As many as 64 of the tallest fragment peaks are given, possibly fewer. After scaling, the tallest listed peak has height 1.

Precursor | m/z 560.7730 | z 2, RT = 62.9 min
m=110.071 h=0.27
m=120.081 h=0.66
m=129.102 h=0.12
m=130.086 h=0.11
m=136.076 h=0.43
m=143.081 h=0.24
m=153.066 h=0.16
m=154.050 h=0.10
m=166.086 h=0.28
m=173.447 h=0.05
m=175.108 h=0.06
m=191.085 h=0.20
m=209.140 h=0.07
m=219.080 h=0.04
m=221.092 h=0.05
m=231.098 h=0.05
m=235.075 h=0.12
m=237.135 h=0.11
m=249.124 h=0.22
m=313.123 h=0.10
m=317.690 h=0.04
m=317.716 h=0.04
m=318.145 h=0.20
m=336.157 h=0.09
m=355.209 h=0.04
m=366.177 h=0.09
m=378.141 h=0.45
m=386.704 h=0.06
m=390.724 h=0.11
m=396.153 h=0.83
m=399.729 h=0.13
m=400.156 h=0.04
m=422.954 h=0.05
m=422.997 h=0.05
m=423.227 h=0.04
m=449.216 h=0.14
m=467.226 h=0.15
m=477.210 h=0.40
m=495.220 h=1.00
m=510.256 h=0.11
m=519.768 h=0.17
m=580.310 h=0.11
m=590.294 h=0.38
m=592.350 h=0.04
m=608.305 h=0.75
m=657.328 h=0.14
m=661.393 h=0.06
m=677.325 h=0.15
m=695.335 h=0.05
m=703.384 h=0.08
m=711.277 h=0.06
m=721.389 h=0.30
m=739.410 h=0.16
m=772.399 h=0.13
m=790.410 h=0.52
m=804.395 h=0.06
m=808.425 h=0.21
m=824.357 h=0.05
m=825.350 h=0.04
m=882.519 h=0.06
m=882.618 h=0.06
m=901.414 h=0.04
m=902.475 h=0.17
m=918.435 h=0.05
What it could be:
#1 EEHVILSM[+15.9949]F [0.99]
Modified residues: oxidation on M8
Molecular formula: C50H77N11O16S
Intensity explained: 65%
Cleavages seen: 6 of 8
Organism: Homo sapiens
Observed mass: 1119.531 Da
Order not shown by the fragments: E1-H3
Identified fragments: 110.071 Imm-H; 120.081 Imm-F; 166.086 y1; 209.140 int(HV-CO); 231.098 a2; 235.075 int(SM[+15.9949]); 237.135 int(HV); 249.124 y2-CH4SO; 313.123 y2; 336.157 y3-CH4SO; 366.177 int(EHV); 378.141 b3-H2O; 396.153 b3; 400.156 y3; 467.226 a4; 477.210 b4-H2O; 495.220 b4; 580.310 a5; 590.294 b5-H2O; 608.305 b5; 661.393 y6-CH4SO; 703.384 b6-H2O; 721.389 b6; 790.410 b7-H2O; 808.425 b7

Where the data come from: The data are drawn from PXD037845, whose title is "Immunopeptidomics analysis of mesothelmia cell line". This sample is of Homo sapiens origin. HLA class I immunopeptidome of a patient-derived epithelioid mesothelioma cell line, explored to find candidate tumor antigens (cancer testis antigens, endogenous retrovirus-derived and modified peptides) for vaccines. HLA-I peptides were immunoprecipitated from one cell line and fractionated into 10 pooled RP-HPLC fractions, each analysed by LC-MS/MS. The peptides went into the measurement without being digested by a protease. Acquisition was done on Orbitrap Fusion.